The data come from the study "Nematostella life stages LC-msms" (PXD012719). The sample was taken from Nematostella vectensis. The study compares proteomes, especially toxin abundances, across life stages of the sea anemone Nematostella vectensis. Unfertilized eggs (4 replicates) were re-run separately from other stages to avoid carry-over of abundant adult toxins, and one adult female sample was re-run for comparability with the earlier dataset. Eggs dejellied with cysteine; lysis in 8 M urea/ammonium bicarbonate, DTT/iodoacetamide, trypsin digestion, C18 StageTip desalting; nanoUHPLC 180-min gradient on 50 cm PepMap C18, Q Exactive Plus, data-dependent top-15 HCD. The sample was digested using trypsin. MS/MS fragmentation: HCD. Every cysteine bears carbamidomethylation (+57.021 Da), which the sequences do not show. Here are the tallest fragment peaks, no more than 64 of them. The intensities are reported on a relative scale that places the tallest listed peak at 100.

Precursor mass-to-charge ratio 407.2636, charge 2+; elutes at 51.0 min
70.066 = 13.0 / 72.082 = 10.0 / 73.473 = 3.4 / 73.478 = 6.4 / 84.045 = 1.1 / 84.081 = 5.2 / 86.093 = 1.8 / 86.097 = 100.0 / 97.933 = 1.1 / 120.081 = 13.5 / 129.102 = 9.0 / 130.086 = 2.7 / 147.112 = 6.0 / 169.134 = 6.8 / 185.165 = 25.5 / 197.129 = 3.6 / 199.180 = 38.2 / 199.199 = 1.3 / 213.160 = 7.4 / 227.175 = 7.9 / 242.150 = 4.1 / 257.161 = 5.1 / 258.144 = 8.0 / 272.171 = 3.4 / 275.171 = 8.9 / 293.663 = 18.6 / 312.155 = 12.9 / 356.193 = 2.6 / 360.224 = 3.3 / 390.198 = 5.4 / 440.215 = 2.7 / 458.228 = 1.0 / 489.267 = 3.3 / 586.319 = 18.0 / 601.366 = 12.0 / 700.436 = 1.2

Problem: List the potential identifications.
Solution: IVLQNVK
Certainty: fairly high

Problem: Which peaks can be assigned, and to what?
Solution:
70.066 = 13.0 [?] / 72.082 = 10.0 [Imm-V] / 73.473 = 3.4 [?] / 73.478 = 6.4 [?] / 84.045 = 1.1 [Imm-Q-17] / 84.081 = 5.2 [Imm-K-17] / 86.093 = 1.8 [?] / 86.097 = 100.0 [Imm-L/I] / 97.933 = 1.1 [?] / 120.081 = 13.5 [?] / 129.102 = 9.0 [y1-18] / 130.086 = 2.7 [y1-17] / 147.112 = 6.0 [y1] / 169.134 = 6.8 [?] / 185.165 = 25.5 [a2] / 197.129 = 3.6 [?] / 199.180 = 38.2 [?] / 199.199 = 1.3 [?] / 213.160 = 7.4 [b2] / 227.175 = 7.9 [?] / 242.150 = 4.1 [internal LQ] / 257.161 = 5.1 [?] / 258.144 = 8.0 [?] / 272.171 = 3.4 [?] / 275.171 = 8.9 [?] / 293.663 = 18.6 [?] / 312.155 = 12.9 [?] / 356.193 = 2.6 [internal LQN] / 360.224 = 3.3 [y3] / 390.198 = 5.4 [?] / 440.215 = 2.7 [?] / 458.228 = 1.0 [?] / 489.267 = 3.3 [?] / 586.319 = 18.0 [?] / 601.366 = 12.0 [y5] / 700.436 = 1.2 [y6]

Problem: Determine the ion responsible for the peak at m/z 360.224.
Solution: At m/z 360.224: y3, corresponding to the last 3 residues (NVK), charge 1+.